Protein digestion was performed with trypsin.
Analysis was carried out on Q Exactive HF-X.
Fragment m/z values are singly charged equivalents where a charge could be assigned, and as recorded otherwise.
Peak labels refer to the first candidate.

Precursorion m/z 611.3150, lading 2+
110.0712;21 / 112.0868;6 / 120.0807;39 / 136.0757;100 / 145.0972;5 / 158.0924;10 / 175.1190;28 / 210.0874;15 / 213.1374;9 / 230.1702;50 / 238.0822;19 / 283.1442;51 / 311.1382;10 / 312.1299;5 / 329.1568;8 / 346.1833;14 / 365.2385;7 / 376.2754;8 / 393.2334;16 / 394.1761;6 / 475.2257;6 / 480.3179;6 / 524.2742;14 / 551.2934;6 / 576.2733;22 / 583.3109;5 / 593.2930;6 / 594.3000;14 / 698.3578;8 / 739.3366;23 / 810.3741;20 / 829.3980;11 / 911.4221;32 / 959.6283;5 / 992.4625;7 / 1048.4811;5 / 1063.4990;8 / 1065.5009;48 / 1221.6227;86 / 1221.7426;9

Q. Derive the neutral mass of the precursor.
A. Subtract 1.00728 from the m/z and multiply the result by 2: 1220.615 Da.

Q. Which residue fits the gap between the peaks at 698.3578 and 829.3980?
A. The gap equals 131.0402 and corresponds to methionine (M), which has a residue mass of 131.0405.

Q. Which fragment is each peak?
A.
| m/z | ion |
|---|---|
| 112.0868 | imm R-NH3 |
| 136.0757 | imm Y |
| 158.0924 | y1-NH3 |
| 175.1190 | y1 |
| 230.1702 | whole tag |
| 329.1568 | y3-NH3 |
| 346.1833 | y3 |
| 365.2385 | a1 |
| 393.2334 | b1 |
| 524.2742 | b2 |
| 583.3109 | a3 |
| 593.2930 | b3-H2O |
| 594.3000 | y6-NH3 |
| 698.3578 | y7 |
| 829.3980 | y8 |
| 1221.6227 | prec |

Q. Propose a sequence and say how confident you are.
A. [TMT6plex]-YMSPPAGNR
Confidence: firm, 99%

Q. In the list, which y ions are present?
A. y1, y3, y7 and y8.